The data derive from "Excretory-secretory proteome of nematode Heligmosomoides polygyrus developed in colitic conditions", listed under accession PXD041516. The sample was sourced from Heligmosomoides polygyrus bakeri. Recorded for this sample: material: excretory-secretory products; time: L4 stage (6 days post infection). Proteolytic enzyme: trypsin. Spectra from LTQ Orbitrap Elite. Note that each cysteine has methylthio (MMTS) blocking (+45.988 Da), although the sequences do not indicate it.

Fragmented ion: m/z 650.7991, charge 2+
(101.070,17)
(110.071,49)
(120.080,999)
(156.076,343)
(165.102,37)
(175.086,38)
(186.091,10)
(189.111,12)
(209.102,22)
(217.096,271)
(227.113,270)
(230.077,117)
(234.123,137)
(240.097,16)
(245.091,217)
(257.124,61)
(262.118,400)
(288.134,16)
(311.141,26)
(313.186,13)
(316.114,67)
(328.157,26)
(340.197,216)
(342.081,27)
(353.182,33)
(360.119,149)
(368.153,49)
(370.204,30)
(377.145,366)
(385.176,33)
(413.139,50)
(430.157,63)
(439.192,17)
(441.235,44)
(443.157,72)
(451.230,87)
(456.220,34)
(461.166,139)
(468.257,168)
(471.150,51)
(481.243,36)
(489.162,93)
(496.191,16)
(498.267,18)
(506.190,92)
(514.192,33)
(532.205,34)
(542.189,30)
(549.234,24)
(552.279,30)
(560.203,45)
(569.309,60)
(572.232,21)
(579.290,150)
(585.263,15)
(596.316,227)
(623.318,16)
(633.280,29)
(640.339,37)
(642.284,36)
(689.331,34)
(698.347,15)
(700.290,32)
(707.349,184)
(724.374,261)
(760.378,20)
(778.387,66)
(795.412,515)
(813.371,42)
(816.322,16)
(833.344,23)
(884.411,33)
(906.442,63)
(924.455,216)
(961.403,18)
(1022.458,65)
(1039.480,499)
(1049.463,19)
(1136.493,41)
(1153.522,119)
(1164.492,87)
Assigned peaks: {"y1": 156.08, "y2": 227.11, "y3": 340.20, "y4": 468.26, "y5": 596.32, "y6": 724.37, "y7": 795.41, "y8": 924.46, "y9": 1039.48, "y10": 1153.52, "b2": 262.12, "b3": 377.15, "b4": 506.19, "b7": 833.34, "b8": 961.40, "y2-H2O": 209.10, "y4-NH3": 451.23, "y5-NH3": 579.29, "y6-NH3": 707.35, "y7-NH3": 778.39, "y8-H2O": 906.44, "y9-NH3": 1022.46, "y10-NH3": 1136.49, "b2-NH3": 245.09, "b3-NH3": 360.12, "b4-NH3": 489.16, "b5-NH3": 560.20, "b7-NH3": 816.32, "a2": 234.12, "precursor-NH3^2": 642.28, "int(ND)": 230.08, "int(QQ)": 257.12, "int(QLA)": 313.19, "int(DEA)": 316.11, "int(NDEA)": 430.16, "int(AQQQ)": 456.22, "int(QQQL)": 498.27, "imm(Q)": 101.07, "imm(H)": 110.07, "imm(F)": 120.08}
Best match: FNDEAQQQLAH
Match probability: 0.99
Modifications: none
Formula: C55H81N17O20
Monoisotopic mass: 1299.5844 Da
Precursor mass error: -0.6 ppm
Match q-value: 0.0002
Taxon: Heligmosomoides polygyrus
Specificity: one end was not made by the enzyme